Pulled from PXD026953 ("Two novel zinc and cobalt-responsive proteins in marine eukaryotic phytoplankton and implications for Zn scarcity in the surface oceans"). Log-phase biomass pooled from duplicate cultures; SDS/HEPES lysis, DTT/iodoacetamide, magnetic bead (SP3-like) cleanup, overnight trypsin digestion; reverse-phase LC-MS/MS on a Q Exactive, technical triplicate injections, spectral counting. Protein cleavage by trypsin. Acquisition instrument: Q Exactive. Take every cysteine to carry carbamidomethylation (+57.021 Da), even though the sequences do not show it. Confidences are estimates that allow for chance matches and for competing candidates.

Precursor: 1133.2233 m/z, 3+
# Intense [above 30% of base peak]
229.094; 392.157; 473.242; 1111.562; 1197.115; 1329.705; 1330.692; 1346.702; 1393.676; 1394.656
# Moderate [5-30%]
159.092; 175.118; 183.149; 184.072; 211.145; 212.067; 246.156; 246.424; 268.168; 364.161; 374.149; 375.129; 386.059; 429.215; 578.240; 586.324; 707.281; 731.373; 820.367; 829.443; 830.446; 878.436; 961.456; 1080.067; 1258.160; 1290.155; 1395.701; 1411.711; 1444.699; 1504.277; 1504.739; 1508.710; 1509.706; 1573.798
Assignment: NNYWELWGLPLFDIKDPATVM[Oxidation]FELNEAR
Confidence in the match: fairly high, 90%
Calculated monoisotopic mass: 3396.6489 Da | Share of listed intensity explained: 58% | Order not fixed by the main ion series: W7-L9, P10-K15, P17-M21, E23-E26
Peak labels:
y1: 175.118
y2: 246.156
y6: 731.373
y7: 878.436
y12: 1393.676
y13: 1508.710
y19²⁺: 1111.562
b2: 229.094
b3: 392.157
b4: 578.240
b5: 707.281
b6: 820.367
b2-NH3: 212.067
b3-H2O: 374.149
b3-NH3: 375.129
a3: 364.161
LP-CO internal: 183.149
LP internal: 211.145
GLP internal: 268.168
WEL internal: 429.215
PLFD internal: 473.242
PLFDI internal: 586.324
immonium W: 159.092
y13 M+1: 1509.706